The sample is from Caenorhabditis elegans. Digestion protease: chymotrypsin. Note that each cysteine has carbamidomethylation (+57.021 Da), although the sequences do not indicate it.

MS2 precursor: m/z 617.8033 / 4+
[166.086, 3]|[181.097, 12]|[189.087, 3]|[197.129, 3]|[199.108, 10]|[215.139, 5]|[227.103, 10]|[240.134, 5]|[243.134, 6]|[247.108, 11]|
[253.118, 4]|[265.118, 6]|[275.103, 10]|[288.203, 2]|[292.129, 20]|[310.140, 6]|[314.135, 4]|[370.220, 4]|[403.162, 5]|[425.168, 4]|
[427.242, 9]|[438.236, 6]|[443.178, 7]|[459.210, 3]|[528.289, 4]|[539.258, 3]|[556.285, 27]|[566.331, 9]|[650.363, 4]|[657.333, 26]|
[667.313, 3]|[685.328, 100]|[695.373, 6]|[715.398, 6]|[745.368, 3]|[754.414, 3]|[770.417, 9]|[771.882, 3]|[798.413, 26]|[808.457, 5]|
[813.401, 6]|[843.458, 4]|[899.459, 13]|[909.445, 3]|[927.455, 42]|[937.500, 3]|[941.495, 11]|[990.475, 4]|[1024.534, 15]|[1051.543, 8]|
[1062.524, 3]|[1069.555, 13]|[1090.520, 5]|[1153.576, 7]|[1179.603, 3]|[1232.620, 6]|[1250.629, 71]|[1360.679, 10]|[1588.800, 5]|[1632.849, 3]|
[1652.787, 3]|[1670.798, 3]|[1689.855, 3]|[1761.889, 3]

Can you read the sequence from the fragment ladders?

Charge 4+ and m/z 617.8033 put the neutral mass of the precursor at 2467.184 Da.

y ladder (C-terminus first), start = water + proton (19.018):
y2 310.140: +291.122 = a gap that may be Q + Y (this step gives no order)
y3 438.236: +128.096 = K
y4 566.331: +128.095 = K
y5 695.373: +129.042 = E
y6 808.457: +113.084 = L/I
y7 937.500: +129.043 = E
y8 1024.534: +87.034 = S
y9 1153.576: +129.042 = E
y10 1250.629: +97.053 = P
y? 1670.798: +420.169 = an unresolved gap
The last y ion falls 797.39 short of MH+, which corresponds to an unresolved gap

Here is the b series, read from the N-terminus and starting from a proton (1.007):
b? 370.220: +369.213 = an unresolved gap
b? 427.242: +57.022 = G
b? 556.285: +129.043 = E
b? 685.328: +129.043 = E
b? 798.413: +113.085 = L/I
b? 927.455: +129.042 = E
b? 1090.520: +163.065 = Y

Joining the ladders at b 1090.520 and y 1250.629: 128.05 = Q

So far the sequence reads {369.213}GEELEYQPESELEKK{291.122}, with masses in place of the unread parts. Mass does not tell L from I, so L stands for either.

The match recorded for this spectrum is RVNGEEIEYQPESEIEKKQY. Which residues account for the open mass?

RVN accounts for the 369.213 gap (calc. 369.212).
QY accounts for the 291.122 gap (calc. 291.122).
The peptide's calculated mass is 2467.187 Da.

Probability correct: 99%
Labelled peaks: [(199.108, "internal-PE-CO"), (215.139, "internal-EI-CO"), (227.103, "internal-PE"), (243.134, "internal-EI"), (292.129, "y2-H2O"), (310.140, "y2"), (314.135, "internal-PES"), (370.220, "b3"), (427.242, "b4"), (438.236, "y3"), (443.178, "internal-PESE"), (459.210, "internal-ESEI"), (528.289, "a5"), (539.258, "b5-NH3"), (556.285, "b5"), (566.331, "y4"), (657.333, "a6"), (667.313, "b6-H2O"), (685.328, "b6"), (695.373, "y5"), (770.417, "a7"), (798.413, "b7"), (808.457, "y6"), (899.459, "a8"), (909.445, "b8-H2O"), (927.455, "b8"), (937.500, "y7"), (1024.534, "y8"), (1062.524, "a9"), (1090.520, "b9"), (1153.576, "y9"), (1232.620, "y10-H2O"), (1250.629, "y10"), (1360.679, "y11-H2O"), (1652.787, "y13-H2O"), (1670.798, "y13")]